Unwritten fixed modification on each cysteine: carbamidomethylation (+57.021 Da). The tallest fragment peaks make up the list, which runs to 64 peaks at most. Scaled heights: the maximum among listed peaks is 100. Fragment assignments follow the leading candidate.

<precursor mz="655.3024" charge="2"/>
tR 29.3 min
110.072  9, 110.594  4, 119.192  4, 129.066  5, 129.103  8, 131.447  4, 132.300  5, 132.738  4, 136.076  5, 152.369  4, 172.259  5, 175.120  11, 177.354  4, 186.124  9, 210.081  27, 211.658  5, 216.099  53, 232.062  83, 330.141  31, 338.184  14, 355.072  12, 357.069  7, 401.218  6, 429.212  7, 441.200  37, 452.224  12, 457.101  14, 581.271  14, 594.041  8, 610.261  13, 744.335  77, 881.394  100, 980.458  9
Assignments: 175.120 is y1 +R; 338.184 is y2 +Y; 452.224 is y3 +N; 581.271 is y4 +E; 744.335 is y5 +Y; 881.394 is y6 +H; 441.200 is y6²⁺; 429.212 is b3 +[Acetyl]-RET; 401.218 is a3; 110.072 is H immonium; 136.076 is Y immonium
Candidate: [Acetyl]-RETHYENYR, probability 0.99
Theoretical neutral mass: 1308.5847 Da | Precursor error: +4.2 ppm | Protein: Septin-4 (SEPTIN4, O43236) | Residues the ladder does not order: R1-T3

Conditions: This sample is of Homo sapiens origin. The technique used to fragment the peptides was HCD.